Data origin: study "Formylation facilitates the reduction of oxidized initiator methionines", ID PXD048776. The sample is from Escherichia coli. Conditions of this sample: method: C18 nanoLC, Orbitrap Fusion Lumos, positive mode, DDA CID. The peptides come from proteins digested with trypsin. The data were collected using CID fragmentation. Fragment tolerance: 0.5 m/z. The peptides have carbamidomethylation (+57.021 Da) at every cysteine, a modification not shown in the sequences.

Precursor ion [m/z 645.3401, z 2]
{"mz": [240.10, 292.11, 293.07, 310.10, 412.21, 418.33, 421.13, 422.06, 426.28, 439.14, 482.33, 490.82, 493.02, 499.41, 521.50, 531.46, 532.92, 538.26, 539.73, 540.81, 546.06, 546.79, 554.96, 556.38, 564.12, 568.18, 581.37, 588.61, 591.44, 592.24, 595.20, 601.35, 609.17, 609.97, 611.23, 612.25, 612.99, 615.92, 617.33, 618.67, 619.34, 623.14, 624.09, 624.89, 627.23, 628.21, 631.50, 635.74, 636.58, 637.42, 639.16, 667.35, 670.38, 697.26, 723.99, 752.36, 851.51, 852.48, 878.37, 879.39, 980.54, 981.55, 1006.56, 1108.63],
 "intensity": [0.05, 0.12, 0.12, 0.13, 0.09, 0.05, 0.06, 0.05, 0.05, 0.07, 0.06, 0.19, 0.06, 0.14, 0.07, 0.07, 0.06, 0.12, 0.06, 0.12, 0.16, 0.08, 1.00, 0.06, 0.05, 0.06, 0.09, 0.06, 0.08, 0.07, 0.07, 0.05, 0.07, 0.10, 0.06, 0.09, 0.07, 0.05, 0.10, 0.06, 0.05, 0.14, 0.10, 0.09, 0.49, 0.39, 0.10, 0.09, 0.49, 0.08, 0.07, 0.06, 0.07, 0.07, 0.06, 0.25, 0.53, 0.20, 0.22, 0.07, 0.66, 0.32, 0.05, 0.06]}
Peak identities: 310.10 (y2) | 439.14 (y3) | 538.26 (y4) | 878.37 (y7) | 1006.56 (y8) | 412.21 (b4) | 752.36 (b7) | 851.51 (b8) | 980.54 (b9) | 490.82 (b9^2) | 1108.63 (b10) | 554.96 (b10^2) | 292.11 (y2-H2O) | 293.07 (y2-NH3) | 421.13 (y3-H2O) | 636.58 (precursor-H2O^2) | 852.48 (b8 M+1) | 879.39 (y7 M+1) | 981.55 (b9 M+1)
Proposed sequence: LGIKPDQVEQY
Confidence in the match: 99%
Molecular formula: C58H92N14O19; Monoisotopic mass: 1288.6663 Da; Error: -0.5 ppm; Share of listed intensity explained: 54%; Bonds covered: 6 of 10; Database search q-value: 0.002; Protein: Sorbitol-6-phosphate 2-dehydrogenase (srlD, P05707); Position in protein: 204-214; Taxon: Escherichia coli; Neutral mass: 1288.666 Da; Termini: one end was not made by the enzyme